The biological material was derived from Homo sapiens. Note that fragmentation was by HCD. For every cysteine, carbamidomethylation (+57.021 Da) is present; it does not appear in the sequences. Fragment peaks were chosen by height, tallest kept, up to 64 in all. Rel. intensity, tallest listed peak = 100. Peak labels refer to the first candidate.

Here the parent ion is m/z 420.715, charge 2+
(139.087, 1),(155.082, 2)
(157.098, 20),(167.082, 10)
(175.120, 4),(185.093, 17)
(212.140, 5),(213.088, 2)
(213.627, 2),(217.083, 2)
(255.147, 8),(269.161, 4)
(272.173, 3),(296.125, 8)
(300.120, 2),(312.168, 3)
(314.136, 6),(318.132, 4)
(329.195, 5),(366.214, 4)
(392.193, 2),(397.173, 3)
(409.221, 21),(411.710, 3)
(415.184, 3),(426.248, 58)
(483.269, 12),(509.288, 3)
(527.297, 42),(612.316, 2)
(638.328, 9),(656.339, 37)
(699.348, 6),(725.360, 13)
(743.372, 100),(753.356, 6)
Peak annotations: {"175.120": "y1 +R", "272.173": "y2 +P", "329.195": "y3 +G", "426.248": "y4 +P", "213.627": "y4^2+", "527.297": "y5 +T", "656.339": "y6 +E", "743.372": "y7 +S", "185.093": "b2 +PS", "314.136": "b3 +E", "415.184": "b4 +T", "255.147": "y2-NH3", "312.168": "y3-NH3", "409.221": "y4-NH3", "509.288": "y5-H2O", "638.328": "y6-H2O", "725.360": "y7-H2O", "167.082": "b2-H2O", "296.125": "b3-H2O", "397.173": "b4-H2O", "157.098": "a2", "411.710": "p-H2O^2+", "155.082": "internal PG", "217.083": "internal SE", "300.120": "internal SET-H2O", "318.132": "internal SET"}
Suggested sequence: PSETPGPR
Est. probability: 99%
Modified residues: none; Chemical formula: C35H57N11O13; Calculated monoisotopic mass: 839.4137 Da; Backbone bonds with an ion: 7 of 7; Stretches of unproven order: none